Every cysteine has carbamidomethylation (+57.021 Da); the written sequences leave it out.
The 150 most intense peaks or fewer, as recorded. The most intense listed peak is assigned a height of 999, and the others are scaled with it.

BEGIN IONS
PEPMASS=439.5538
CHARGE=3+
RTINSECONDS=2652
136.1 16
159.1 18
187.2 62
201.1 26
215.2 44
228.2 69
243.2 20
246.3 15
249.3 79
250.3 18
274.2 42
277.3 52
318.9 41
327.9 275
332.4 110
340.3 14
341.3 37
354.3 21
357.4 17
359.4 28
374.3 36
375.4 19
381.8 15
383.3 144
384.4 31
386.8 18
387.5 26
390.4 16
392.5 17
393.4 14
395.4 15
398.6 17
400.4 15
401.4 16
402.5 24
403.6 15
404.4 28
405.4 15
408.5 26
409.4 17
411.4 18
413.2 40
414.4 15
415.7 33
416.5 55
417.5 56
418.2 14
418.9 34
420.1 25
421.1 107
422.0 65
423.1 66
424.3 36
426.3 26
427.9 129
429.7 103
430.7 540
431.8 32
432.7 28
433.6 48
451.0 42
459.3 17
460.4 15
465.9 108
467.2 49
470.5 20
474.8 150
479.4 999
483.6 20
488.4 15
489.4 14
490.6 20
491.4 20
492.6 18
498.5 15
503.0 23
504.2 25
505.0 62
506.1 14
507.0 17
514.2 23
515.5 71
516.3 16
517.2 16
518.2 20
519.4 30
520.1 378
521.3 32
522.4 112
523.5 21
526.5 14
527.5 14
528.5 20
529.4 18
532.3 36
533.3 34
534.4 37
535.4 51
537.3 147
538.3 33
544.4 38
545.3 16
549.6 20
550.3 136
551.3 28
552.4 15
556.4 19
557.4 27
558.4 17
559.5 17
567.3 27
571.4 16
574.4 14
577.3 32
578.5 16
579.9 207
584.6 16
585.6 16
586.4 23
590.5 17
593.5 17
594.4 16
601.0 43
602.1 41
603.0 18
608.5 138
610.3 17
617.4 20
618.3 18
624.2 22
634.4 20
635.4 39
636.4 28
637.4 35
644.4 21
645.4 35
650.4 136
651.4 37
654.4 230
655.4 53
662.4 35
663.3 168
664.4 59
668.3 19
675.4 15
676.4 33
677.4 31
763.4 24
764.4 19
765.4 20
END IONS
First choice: TGDIYLPEGHSK
Assignment confidence: 0.99
Other possibilities: none found
Mods: none
Formula: C58H89N15O20
Precursor mass error: -1.0 ppm
Explained intensity: 21%
Backbone bonds with an ion: 7 of 11
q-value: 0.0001
Order taken from the database: E8-K12
Peak identities: 274.2 = b3 | 327.9 = y6++ | 332.4 = b6++ | 465.9 = y8++ | 522.4 = y9++ or a5 | 550.3 = b5 | 551.3 = b5 isotope | 557.4 = y5 | 579.9 = y10++ | 608.5 = y11++ | 654.4 = y6 | 655.4 = y6 isotope | 663.3 = b6 | 664.4 = b6 isotope

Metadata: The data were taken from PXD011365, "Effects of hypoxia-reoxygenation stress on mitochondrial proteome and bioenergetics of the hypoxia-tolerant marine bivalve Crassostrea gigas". The biological material was derived from Magallana gigas. Digestion was done with trypsin. Fragment ions were generated by CID. Fragment masses are of low resolution, good to about 0.5 m/z.